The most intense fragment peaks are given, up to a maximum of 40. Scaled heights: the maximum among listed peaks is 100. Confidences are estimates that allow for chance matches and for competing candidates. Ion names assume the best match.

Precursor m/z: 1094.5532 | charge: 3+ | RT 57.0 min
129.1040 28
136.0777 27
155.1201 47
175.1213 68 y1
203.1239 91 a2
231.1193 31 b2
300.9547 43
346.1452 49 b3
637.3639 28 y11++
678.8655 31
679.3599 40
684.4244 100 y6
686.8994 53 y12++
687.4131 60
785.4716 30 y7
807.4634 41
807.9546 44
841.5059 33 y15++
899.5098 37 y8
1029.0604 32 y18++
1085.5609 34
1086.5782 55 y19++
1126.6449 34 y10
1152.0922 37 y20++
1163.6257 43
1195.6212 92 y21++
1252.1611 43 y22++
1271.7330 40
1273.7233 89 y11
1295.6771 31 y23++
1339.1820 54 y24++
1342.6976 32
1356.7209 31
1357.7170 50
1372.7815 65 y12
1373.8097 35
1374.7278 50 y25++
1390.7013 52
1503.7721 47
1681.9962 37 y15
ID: VMDSTASSLSMDNNM[Oxidation]PLVVFNLNTPGNLKR, probability 0.98
Modifications: oxidation on M15
Precursor error: +14.8 ppm
Matched intensity: 61%
Bonds covered: 18 of 29
Order not fixed by the main ion series: V1-M2, S4-T5, N13-M15, P16-V18, N21-L22, P25-K29

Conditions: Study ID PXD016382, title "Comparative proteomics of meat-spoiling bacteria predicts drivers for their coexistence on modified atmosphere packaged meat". Conditions of this sample: material: bacterial cells; medium: meat simulation medium; time: exponential growth phase. The peptides result from digestion with trypsin. Mass spectrometer Q Exactive HF-X, fragmentation HCD.